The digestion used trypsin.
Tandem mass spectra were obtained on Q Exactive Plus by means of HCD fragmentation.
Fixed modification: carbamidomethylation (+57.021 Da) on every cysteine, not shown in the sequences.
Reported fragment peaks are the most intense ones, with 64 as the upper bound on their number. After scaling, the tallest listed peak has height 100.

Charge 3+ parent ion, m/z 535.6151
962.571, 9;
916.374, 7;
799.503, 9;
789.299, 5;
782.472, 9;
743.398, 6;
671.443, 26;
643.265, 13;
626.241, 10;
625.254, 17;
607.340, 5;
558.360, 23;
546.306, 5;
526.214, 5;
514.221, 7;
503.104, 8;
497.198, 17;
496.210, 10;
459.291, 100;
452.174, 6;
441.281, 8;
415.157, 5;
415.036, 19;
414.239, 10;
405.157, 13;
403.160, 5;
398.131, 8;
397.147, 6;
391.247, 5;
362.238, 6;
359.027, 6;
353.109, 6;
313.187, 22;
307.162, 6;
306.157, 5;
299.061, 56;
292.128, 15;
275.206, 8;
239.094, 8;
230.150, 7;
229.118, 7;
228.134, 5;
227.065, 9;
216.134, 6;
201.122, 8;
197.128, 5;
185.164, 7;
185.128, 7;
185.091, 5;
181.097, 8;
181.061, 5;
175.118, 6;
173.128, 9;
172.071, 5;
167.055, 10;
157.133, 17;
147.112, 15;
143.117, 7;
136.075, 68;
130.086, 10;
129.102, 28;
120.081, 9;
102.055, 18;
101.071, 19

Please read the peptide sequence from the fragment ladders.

The precursor sits at m/z 535.6151 with charge 3+, so the neutral mass is 1603.823 Da.

The y-ion series, read from the C-terminus, with a start of 19.018 (water plus a proton):
y1 147.112: +128.094 = K
y2 275.206: +128.094 = K
y3 362.238: +87.032 = S
y4 459.291: +97.053 = P
y5 558.360: +99.069 = V
y6 671.443: +113.083 = L/I
y7 799.503: +128.060 = Q
y8 962.571: +163.068 = Y
Intact peptide (MH+) less the final y ion: 642.26 = residues not identified by this step

Reading the b ions from the N-terminus, with a proton (1.007) as the start:
b(n) 415.157: +414.150 = residues not identified by this step
b(n) 514.221: +99.064 = V
b(n) 643.265: +129.044 = E

These singly charged ions give only part of the sequence: [414.150]VEYQLVPSKK. L stands for leucine or isoleucine, which have the same mass.

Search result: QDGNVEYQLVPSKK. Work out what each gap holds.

414.150: QDGN, 414.150 by calculation
Peptide mass: 1603.821 Da (calculated).

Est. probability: 99%
Peak labels:
101.071 → a1
102.055 → imm E
129.102 → y1-H2O
130.086 → y1-NH3
136.075 → imm Y
147.112 → y1
172.071 → internal GN
185.091 → internal PS
197.128 → internal VP
201.122 → internal VE-CO
216.134 → internal SK
227.065 → b2-NH3
229.118 → internal VE
230.150 → y4++
275.206 → y2
292.128 → internal YQ
313.187 → internal PSK
362.238 → y3
391.247 → y7-H2O++
397.147 → b4-H2O
398.131 → b4-NH3
415.157 → b4
441.281 → y4-H2O
459.291 → y4
496.210 → b5-H2O
497.198 → b5-NH3
514.221 → b5
546.306 → y9++
558.360 → y5
625.254 → b6-H2O
626.241 → b6-NH3
643.265 → b6
671.443 → y6
782.472 → y7-NH3
789.299 → b7-NH3
799.503 → y7
916.374 → b8-H2O
962.571 → y8